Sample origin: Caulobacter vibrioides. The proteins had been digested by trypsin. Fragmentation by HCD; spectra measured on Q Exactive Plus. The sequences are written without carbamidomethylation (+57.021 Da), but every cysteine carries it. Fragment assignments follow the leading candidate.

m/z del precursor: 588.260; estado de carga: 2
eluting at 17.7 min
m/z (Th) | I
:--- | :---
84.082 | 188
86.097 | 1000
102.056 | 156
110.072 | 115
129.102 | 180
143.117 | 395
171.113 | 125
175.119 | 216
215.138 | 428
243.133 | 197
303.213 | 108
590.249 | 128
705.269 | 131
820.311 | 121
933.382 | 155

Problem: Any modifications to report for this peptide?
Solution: Negative.

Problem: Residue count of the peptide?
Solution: 10 amino acid residues.

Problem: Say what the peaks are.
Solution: 175.119 is y1, 590.249 is y5, 705.269 is y6, 820.311 is y7, 933.382 is y8, 243.133 is b2, 215.138 is a2, 86.097 is imm L/I, 102.056 is imm E

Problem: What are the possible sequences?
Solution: LEIDDQGDDR
ID confidence: high, 99%
Runners-up: -

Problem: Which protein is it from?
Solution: ACT domain protein (CCNA_01092, A0A0H3C6G6), residues 68 to 77.

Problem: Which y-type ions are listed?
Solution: y1, y5, y6, y7 and y8.

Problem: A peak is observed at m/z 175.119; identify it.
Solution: The signal at m/z 175.119 is annotated y1: the last residue (R), charge 1+.

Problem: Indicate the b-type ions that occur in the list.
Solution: b2.